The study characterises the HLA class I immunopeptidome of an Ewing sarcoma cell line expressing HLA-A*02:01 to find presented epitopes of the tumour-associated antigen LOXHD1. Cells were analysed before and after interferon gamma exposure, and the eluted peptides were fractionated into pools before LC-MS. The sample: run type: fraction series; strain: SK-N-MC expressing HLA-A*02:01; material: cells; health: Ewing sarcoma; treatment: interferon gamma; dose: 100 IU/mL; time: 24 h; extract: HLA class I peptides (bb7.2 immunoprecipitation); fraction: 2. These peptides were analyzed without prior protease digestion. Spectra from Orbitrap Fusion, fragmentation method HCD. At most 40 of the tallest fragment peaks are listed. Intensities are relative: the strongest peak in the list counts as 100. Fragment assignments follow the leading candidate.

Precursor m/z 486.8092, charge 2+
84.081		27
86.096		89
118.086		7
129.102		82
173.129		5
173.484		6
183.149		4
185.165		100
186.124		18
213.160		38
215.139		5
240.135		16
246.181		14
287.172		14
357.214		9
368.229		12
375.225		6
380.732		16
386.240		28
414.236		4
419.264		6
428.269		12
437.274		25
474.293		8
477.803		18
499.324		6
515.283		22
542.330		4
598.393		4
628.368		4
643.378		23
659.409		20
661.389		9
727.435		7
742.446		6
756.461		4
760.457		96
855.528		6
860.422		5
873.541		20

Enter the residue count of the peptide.
It has 9 residues.

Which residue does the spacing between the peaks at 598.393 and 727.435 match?
The match is glutamate (E): gap 129.042, residue mass 129.043.

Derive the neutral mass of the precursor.
In daltons, 971.604, from (m/z − 1.00728) × 2.

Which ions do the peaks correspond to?
84.081 → immonium K-17
86.096 → immonium L/I
118.086 → y1
185.165 → a2
186.124 → int. GK
213.160 → b2
215.139 → int. LT
246.181 → y2
287.172 → int. TGK
357.214 → y3-18
375.225 → y3
380.732 → y7^2+
386.240 → int. TGKV
414.236 → int. GKVE
419.264 → b8-18^2+
428.269 → b8^2+
437.274 → y8^2+
474.293 → y4
477.803 → p-18^2+
499.324 → b5
598.393 → b6
659.409 → y6
727.435 → b7
742.446 → y7-18
760.457 → y7
855.528 → b8
873.541 → y8

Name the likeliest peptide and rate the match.
1) VLTGKVEKV (very strong, 99%)

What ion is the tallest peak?
Peak m/z 185.165 -> a2: the first 2 residues (VL), charge 1+, minus CO.

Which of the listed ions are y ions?
y1, y2, y3, y4, y6, y7 and y8.

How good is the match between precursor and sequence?
The theoretical m/z is 486.8080, which gives an error of +2.4 ppm.

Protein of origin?
Autophagy-related protein 16-1 (ATG16L1, Q676U5), residues 563 to 571.